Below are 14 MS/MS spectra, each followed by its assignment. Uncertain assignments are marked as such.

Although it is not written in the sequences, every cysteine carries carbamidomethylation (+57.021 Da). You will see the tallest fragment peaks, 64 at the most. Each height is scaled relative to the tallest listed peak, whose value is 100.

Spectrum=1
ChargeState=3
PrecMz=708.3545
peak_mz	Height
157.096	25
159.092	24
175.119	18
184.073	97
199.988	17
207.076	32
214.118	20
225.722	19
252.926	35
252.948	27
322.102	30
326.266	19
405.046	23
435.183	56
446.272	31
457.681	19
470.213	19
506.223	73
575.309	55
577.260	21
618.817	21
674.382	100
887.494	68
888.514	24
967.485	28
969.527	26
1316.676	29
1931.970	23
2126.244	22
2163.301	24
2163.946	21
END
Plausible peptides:
1) [Carbamyl]-YDLAAMVGSDAVNVVESLAR	0.90
Mods: carbamylation on the N-terminus
Intensity explained: 56%
Bonds covered: 11 of 19
From protein: NACHT domain-containing protein (NEMVEDRAFT_v1g219373, A7SY65)
Annotation: 157.096 int(VG), 175.119 y1+, 207.076 b1+, 214.118 int(VN), 322.102 b2+, 435.183 b3+, 446.272 y4+, 506.223 b4+, 575.309 y5+, 577.260 b5+, 674.382 y6+, 887.494 y8+, 969.527 y9-NH3+, 1316.676 y13+

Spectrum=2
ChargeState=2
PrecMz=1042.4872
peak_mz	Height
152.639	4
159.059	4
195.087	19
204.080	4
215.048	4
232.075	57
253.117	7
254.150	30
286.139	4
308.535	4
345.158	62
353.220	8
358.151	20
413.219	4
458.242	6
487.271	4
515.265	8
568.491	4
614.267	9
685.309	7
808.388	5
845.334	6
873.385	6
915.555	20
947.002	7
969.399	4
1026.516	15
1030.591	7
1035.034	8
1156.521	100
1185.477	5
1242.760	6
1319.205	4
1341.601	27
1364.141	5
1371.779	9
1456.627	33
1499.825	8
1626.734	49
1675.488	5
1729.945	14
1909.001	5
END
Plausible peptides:
1) ACIIGLDGGAPWTSAGHACAV	0.99
Mods: only the fixed ones
Intensity explained: 64%
Bonds covered: 10 of 20
From protein: Profilin (NEMVEDRAFT_v1g246711, A7SQ65)
Cleavage: one end was not made by the enzyme
Annotation: 195.087 int(GH), 204.080 a2+, 232.075 b2+, 286.139 int(GLD), 345.158 b3+, 458.242 b4+, 487.271 a5+, 515.265 b5+, 614.267 y6+, 685.309 y7+, 873.385 y9+, 1156.521 y11+, 1341.601 y14+, 1456.627 y15+, 1626.734 y17+

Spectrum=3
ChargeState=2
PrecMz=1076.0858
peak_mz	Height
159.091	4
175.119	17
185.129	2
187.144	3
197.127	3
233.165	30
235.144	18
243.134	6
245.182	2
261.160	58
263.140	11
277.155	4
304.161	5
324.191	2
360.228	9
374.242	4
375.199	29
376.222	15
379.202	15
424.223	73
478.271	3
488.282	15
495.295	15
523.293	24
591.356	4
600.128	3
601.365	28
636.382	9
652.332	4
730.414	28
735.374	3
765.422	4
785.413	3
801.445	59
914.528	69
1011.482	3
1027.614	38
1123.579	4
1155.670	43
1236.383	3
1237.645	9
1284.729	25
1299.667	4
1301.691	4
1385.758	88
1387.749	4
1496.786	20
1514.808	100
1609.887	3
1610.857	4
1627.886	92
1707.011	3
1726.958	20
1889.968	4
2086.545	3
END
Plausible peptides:
1) FLYVLETEQILAELLAER isolated at M+1	0.90
Mods: none
Intensity explained: 91%
Bonds covered: 16 of 17
From protein: Uncharacterized protein (NEMVEDRAFT_v1g15979, A7STY3)
Annotation: 175.119 y1+, 185.129 int(LA), 233.165 a2+, 235.144 int(YV-CO), 243.134 int(LE), 261.160 b2+, 263.140 int(YV), 277.155 int(LY), 304.161 y2+, 375.199 y3+, 376.222 int(LYV), 424.223 b3+, 488.282 y4+, 495.295 a4+, 523.293 b4+, 601.365 y5+, 636.382 b5+, 730.414 y6+, 765.422 b6+, 801.445 y7+, 914.528 y8+, 1027.614 y9+, 1123.579 b9+, 1155.670 y10+, 1284.729 y11+, 1385.758 y12+, 1496.786 y13-H2O+, 1514.808 y13+, 1609.887 y14-H2O+, 1610.857 y14-NH3+, 1627.886 y14+, 1726.958 y15+

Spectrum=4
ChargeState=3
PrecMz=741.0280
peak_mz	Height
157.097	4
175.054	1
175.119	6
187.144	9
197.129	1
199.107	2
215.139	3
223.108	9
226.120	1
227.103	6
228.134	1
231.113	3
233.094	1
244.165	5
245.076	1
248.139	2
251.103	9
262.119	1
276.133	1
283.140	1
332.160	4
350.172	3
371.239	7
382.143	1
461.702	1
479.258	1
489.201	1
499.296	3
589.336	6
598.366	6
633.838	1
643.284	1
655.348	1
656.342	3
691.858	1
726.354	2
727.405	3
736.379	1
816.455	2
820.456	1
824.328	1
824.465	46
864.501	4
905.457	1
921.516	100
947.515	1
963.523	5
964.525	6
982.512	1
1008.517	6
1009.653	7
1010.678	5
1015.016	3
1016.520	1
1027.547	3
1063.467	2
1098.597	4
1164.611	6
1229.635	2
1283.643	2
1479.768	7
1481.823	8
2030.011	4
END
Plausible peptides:
1) YSVVMDEISGMSPPEVQPVR isolated at M+1	0.99
Mods: none
Intensity explained: 63%
Bonds covered: 10 of 19
From protein: Coatomer subunit epsilon (NEMVEDRAFT_v1g227384, A7SPR7)
Annotation: 175.119 y1+, 197.129 int(PV), 199.107 int(PE-CO), 223.108 a2+, 226.120 int(QP), 227.103 int(PE), 228.134 int(VQ), 233.094 b2-H2O+, 245.076 int(DE), 251.103 b2+, 332.160 b3-H2O+, 350.172 b3+, 371.239 y3+, 489.201 int(MDEI), 499.296 y4+, 598.366 y5+, 727.405 y6+, 824.465 y7+, 921.516 y8+, 1063.467 b10-H2O+, 1283.643 y12+

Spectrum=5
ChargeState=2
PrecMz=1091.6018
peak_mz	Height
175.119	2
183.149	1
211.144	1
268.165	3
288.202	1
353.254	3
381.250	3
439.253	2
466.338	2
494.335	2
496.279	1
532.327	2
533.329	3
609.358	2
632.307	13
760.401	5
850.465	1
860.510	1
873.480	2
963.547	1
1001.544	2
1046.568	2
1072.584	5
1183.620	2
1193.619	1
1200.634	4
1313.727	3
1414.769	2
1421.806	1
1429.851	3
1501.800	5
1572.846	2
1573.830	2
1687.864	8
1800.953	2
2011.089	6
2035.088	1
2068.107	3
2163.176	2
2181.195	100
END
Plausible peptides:
1) IGPLLDASTIQAQIKPCLDK isolated at M+1	0.99
Mods: only the fixed ones
Intensity explained: 89%
Bonds covered: 16 of 19
From protein: Phosphatase PP2A regulatory subunit A/Splicing factor 3B subunit 1-like HEAT repeat domain-containing protein (NEMVEDRAFT_v1g237453, A7SRI7)
Annotation: 268.165 b3+, 353.254 a4+, 381.250 b4+, 439.253 int(PLLD), 466.338 a5+, 494.335 b5+, 609.358 b6+, 632.307 y5+, 760.401 y6+, 850.465 b9-H2O+, 873.480 y7+, 963.547 b10-H2O+, 1001.544 y8+, 1072.584 y9+, 1183.620 y10-NH3+, 1200.634 y10+, 1313.727 y11+, 1414.769 y12+, 1421.806 b14+, 1501.800 y13+, 1572.846 y14+, 1687.864 y15+, 1800.953 y16+, 2011.089 y18+, 2035.088 b19+, 2068.107 y19+, 2181.195 p+

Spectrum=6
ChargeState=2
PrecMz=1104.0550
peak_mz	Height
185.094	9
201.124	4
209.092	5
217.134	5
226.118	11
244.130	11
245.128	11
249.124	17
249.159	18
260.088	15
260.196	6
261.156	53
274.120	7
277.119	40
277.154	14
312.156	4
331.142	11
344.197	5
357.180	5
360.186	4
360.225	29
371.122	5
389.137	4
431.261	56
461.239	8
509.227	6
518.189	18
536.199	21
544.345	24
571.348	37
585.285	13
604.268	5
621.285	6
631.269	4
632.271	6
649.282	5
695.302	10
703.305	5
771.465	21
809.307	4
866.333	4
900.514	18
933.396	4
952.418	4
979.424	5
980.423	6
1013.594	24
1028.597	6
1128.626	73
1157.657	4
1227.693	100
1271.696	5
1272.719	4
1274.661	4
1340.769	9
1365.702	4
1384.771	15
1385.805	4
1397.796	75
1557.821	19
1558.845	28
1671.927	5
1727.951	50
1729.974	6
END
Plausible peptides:
1) FESGDLCGIVDLENLLAVNK isolated at M+1	0.99
Mods: only the fixed ones
Intensity explained: 67%
Bonds covered: 14 of 19
From protein: CYRIA/CYRIB Rac1 binding domain-containing protein (NEMVEDRAFT_v1g242616, A7S3J0)
Annotation: 244.130 y2-NH3+, 249.124 a2+, 260.088 int(SGD), 261.156 y2+, 274.120 int(LC), 277.119 b2+, 331.142 int(LCG), 360.225 y3+, 431.261 y4+, 518.189 b5-H2O+, 536.199 b5+, 544.345 y5+, 621.285 a6+, 631.269 b6-H2O+, 632.271 b6-H2O+ isotope, 649.282 b6+, 771.465 y7+, 809.307 b7+, 866.333 b8+, 900.514 y8+, 979.424 b9+, 980.423 b9+ isotope, 1013.594 y9+, 1128.626 y10+, 1227.693 y11+, 1340.769 y12+, 1397.796 y13+, 1557.821 y14+

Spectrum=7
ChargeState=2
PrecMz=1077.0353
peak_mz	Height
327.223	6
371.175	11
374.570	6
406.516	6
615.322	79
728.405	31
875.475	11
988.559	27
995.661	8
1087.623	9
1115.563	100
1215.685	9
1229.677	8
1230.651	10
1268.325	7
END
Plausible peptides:
1) VWEECYAQVLFLPSQQR	0.90
Mods: only the fixed ones
Intensity explained: 51%
Bonds covered: 6 of 16
From protein: Cell division cycle 5-related protein (cdc5l, A7SD85)
Annotation: 615.322 y5+, 728.405 y6+, 875.475 y7+, 988.559 y8+, 1087.623 y9+, 1215.685 y10+

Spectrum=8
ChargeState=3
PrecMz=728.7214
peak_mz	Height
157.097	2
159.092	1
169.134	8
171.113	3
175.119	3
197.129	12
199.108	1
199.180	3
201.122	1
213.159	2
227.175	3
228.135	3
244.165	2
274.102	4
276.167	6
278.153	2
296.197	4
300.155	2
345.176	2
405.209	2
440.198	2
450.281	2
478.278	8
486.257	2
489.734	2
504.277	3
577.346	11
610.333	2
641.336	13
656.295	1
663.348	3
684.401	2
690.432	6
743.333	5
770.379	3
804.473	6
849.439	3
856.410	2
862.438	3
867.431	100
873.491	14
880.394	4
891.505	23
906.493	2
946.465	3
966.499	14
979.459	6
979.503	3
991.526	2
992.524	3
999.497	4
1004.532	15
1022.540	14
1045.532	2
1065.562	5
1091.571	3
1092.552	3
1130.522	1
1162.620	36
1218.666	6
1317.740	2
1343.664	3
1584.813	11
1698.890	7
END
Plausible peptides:
1) [Carbamyl]-LALHVLNSMPVVPEHVETR	0.90
Mods: carbamylation on the N-terminus
Intensity explained: 75%
Bonds covered: 17 of 18
From protein: C2 domain-containing protein (NEMVEDRAFT_v1g170650, A7SHC3)
Annotation: 157.097 b1+, 169.134 int(PV-CO), 175.119 y1+, 197.129 int(PV), 213.159 int(VL), 228.135 b2+, 276.167 y2+, 296.197 int(PVV), 405.209 y3+, 450.281 a4+, 478.278 b4+, 504.277 y4+, 577.346 b5+, 641.336 y5+, 690.432 b6+, 770.379 y6+, 804.473 b7+, 867.431 y7+, 873.491 b8-H2O+, 891.505 b8+, 966.499 y8+, 1004.532 b9-H2O+, 1022.540 b9+, 1065.562 y9+, 1162.620 y10+, 1218.666 b11+, 1317.740 b12+

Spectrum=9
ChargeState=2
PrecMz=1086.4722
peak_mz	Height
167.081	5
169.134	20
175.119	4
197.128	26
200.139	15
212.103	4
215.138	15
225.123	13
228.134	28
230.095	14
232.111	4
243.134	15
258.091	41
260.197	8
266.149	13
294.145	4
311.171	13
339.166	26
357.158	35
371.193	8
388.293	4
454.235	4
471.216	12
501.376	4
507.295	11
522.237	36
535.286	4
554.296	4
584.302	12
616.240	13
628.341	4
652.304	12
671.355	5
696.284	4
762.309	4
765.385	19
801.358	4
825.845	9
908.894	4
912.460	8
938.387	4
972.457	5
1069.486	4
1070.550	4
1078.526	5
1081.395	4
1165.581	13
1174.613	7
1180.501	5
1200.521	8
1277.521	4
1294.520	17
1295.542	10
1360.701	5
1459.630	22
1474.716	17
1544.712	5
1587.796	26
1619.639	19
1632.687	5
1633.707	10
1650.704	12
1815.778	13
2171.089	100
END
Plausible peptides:
1) ELNPVCGSDGKTYDNPCVF	0.90
Mods: only the fixed ones
Intensity explained: 33%
Bonds covered: 7 of 18
From protein: Kazal-like domain-containing protein (NEMVEDRAFT_v1g205537, A7S1Y8)
Cleavage: one end was not made by the enzyme
Annotation: 215.138 a2+, 225.123 b2-H2O+, 243.134 b2+, 311.171 int(NPV), 339.166 b3-H2O+, 357.158 int(PVC), 454.235 b4+, 522.237 y4+, 535.286 b5-H2O+, 616.240 int(PVCGSD), 825.845 b15++, 1200.521 y10+, 1459.630 y13+, 1619.639 y14+, 1632.687 b15-H2O+, 1633.707 b15-NH3+, 1650.704 b15+, 1815.778 y16+

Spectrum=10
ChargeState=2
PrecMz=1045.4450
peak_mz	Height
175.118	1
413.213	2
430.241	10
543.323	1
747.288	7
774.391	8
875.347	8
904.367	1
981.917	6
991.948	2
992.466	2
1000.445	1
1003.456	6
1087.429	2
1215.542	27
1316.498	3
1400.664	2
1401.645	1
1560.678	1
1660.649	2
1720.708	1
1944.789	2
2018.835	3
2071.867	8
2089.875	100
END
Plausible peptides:
1) AGPGSCCGKPN[Deamidated]NDACLPGTR	0.98
Mods: deamidation on N11
Intensity explained: 87%
Bonds covered: 11 of 19
From protein: Tetraspanin (NEMVEDRAFT_v1g233752, A7SZI2)
Annotation: 175.118 y1+, 413.213 y4-NH3+, 430.241 y4+, 543.323 y5+, 774.391 y7+, 875.347 b9+, 904.367 y16++, 1003.456 y9+, 1087.429 b11+, 1215.542 y11+, 1316.498 b13+, 1400.664 y13+, 1560.678 y14+, 1660.649 b16+, 1720.708 y15+, 1944.789 y18-NH3+, 2018.835 y19+, 2089.875 p+

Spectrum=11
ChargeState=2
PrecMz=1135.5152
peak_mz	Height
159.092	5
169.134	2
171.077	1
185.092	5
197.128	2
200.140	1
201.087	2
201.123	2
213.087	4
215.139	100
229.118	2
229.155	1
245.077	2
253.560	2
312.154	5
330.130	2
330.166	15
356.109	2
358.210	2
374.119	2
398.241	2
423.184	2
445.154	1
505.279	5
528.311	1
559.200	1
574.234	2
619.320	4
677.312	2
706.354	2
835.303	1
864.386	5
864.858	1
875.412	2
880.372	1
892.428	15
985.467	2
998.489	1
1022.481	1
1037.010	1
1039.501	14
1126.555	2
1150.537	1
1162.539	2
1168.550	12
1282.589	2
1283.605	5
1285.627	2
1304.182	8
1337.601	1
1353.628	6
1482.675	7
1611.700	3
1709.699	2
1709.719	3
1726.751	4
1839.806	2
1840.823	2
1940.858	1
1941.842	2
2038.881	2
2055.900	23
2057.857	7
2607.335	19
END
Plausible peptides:
1) KASAFNSWFENAEEDLTDPV	0.99
Mods: none
Intensity explained: 77%
Bonds covered: 16 of 19
From protein: EF-hand domain-containing protein (NEMVEDRAFT_v1g153193, A8DV03)
Cleavage: one end was not made by the enzyme
Annotation: 159.092 immonium W, 185.092 int(DP-CO), 197.128 y2-H2O+, 200.140 b2+, 201.087 int(AE), 201.123 int(DL-CO), 213.087 int(DP), 215.139 y2+, 229.118 int(DL), 245.077 int(ED), 312.154 y3-H2O+, 330.130 int(AEE), 330.166 y3+, 356.109 int(EED-H2O), 358.210 b4+, 374.119 int(EED), 445.154 int(AEED), 505.279 b5+, 619.320 b6+, 677.312 b12++, 706.354 b7+, 875.412 b8-NH3+, 892.428 b8+, 1022.481 b9-NH3+, 1039.501 b9+, 1150.537 b10-H2O+, 1168.550 b10+, 1282.589 b11+, 1353.628 b12+, 1482.675 b13+, 1611.700 b14+, 1709.699 b15-NH3+, 1726.751 b15+, 1839.806 b16+, 1840.823 b16+ isotope, 1940.858 b17+, 2038.881 b18-NH3+, 2055.900 b18+

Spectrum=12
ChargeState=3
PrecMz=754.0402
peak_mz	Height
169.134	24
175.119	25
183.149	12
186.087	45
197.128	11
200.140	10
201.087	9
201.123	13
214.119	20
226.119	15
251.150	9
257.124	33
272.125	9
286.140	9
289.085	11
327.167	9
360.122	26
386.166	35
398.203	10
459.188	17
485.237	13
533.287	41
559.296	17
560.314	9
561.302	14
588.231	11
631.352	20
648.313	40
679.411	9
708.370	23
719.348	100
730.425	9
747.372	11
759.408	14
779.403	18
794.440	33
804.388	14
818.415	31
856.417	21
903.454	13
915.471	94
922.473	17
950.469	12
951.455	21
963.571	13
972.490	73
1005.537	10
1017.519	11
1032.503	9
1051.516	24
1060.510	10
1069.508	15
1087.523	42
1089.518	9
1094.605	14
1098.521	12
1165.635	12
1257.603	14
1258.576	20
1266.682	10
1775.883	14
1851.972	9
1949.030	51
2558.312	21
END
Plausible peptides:
1) [Carbamyl]-AAAEVNKEFGLDGPVADNIMR	0.90
Mods: carbamylation on the N-terminus
Intensity explained: 54%
Bonds covered: 14 of 20
From protein: fumarate hydratase (NEMVEDRAFT_v1g237597, A7SYK1)
Annotation: 169.134 int(PV-CO), 175.119 y1+, 186.087 b2+, 197.128 int(PV), 201.087 int(AE), 214.119 int(VN), 257.124 b3+, 272.125 int(AAE), 286.140 int(GLD), 386.166 b4+, 485.237 b5+, 533.287 y4+, 648.313 y5+, 719.348 y6+, 818.415 y7+, 856.417 b8+, 915.471 y8+, 972.490 y9+, 1032.503 a10+, 1060.510 b10+, 1069.508 y10-H2O+, 1087.523 y10+, 1775.883 y16+

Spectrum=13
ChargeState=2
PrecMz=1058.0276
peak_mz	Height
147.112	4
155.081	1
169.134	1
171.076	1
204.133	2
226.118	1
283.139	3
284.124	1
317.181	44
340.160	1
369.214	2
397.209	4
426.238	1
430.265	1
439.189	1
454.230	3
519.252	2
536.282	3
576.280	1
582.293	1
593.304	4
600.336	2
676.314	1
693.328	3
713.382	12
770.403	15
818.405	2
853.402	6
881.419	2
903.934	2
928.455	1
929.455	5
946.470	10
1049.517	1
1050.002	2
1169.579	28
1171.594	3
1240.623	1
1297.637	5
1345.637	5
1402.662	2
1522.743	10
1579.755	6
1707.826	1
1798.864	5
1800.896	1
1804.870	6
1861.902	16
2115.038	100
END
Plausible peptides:
1) GPVGPQGPQGAP[Oxidation]GTQGP[Oxidation]P[Oxidation]GLP[Oxidation]GK	0.70
Annotation: 147.112 y1+, 155.081 b2+, 171.076 int(P[Oxidation]G), 204.133 y2+, 226.118 int(PQ), 283.139 int(GPQ), 284.124 int(GP[Oxidation]P[Oxidation]), 317.181 y3+, 340.160 int(GPQG), 397.209 int(P[Oxidation]P[Oxidation]GL), 430.265 y4+, 454.230 int(P[Oxidation]GLP[Oxidation]G), 519.252 b6-NH3+, 536.282 b6+, 576.280 b7-NH3+, 593.304 b7+, 600.336 y6+, 713.382 y7+, 770.403 y8+, 928.455 b11-H2O+, 946.470 b11+, 1049.517 p-NH3++, 1169.579 y12+, 1240.623 y13+, 1297.637 y14+, 1345.637 b15+, 1402.662 b16+, 1522.743 y16+, 1579.755 y17+, 1707.826 y18+, 1798.864 b20+, 1804.870 y19+, 1861.902 y20+, 2115.038 p+

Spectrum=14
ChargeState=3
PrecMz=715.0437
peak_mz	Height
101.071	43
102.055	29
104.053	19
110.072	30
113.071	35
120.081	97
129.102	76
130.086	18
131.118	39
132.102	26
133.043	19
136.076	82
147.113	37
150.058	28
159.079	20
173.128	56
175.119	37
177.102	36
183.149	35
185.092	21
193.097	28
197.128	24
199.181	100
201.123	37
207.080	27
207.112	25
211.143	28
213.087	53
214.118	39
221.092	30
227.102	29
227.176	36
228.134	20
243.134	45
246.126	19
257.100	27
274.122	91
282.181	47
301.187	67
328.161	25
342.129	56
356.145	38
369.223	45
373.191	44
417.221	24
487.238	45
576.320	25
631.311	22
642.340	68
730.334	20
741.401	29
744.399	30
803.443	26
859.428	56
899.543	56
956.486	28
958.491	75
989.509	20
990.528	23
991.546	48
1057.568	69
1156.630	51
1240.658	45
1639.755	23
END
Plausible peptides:
1) LSNPIQSSPYVNTVCLPPR isolated at M+1	0.70
Annotation: 101.071 immonium Q, 133.043 immonium C(cam), 136.076 immonium Y, 173.128 a2+, 175.119 y1+, 201.123 b2+, 369.223 y3+, 642.340 y5+, 741.401 y6+, 956.486 y8+

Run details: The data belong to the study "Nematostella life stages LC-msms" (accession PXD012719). Species sampled: Nematostella vectensis. Proteins were cut into peptides with trypsin. Tandem mass spectra were obtained on Q Exactive. Where isotope peaks gave a fragment's charge, it was converted to its singly charged m/z.